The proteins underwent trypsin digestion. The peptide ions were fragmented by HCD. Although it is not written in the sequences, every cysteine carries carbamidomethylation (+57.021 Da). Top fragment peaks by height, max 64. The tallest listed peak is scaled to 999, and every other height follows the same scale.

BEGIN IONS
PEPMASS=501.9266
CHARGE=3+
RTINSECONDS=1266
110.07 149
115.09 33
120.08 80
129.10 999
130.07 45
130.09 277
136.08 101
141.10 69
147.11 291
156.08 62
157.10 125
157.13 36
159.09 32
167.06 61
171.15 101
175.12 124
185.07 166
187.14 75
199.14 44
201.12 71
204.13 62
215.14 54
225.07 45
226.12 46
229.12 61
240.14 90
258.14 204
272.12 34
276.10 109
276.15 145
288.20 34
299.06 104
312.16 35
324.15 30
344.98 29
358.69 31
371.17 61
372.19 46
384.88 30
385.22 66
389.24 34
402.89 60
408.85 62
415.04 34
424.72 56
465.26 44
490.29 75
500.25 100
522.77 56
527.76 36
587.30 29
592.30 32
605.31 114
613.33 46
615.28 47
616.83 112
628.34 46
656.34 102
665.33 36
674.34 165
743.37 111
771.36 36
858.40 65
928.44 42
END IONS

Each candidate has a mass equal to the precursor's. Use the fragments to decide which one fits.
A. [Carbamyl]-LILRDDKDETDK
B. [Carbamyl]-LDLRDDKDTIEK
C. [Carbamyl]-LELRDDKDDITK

(B)
Matched b and y ions per candidate: 3 for A, 12 for B and 3 for C.

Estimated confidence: firm
Annotated peaks: 129.10 is a1, 147.11 is y1, 130.09 is y1-NH3, 258.14 is y2-H2O, 674.34 is y11++, 276.15 is y2, 157.10 is b1, 605.31 is y5, 616.83 is y10++, 743.37 is a6, 656.34 is b5, 500.25 is internal DLRD, 490.29 is y4, 187.14 is internal TI-CO, 201.12 is internal DL-CO, 385.22 is internal DLR, 229.12 is internal DL, 424.72 is y7++, 215.14 is internal TI, 628.34 is a5, 130.07 is y2-NH3++, 771.36 is b6, 665.33 is y11-H2O++, 389.24 is y3, 272.12 is b2, 358.69 is y6-NH3++, 587.30 is y5-H2O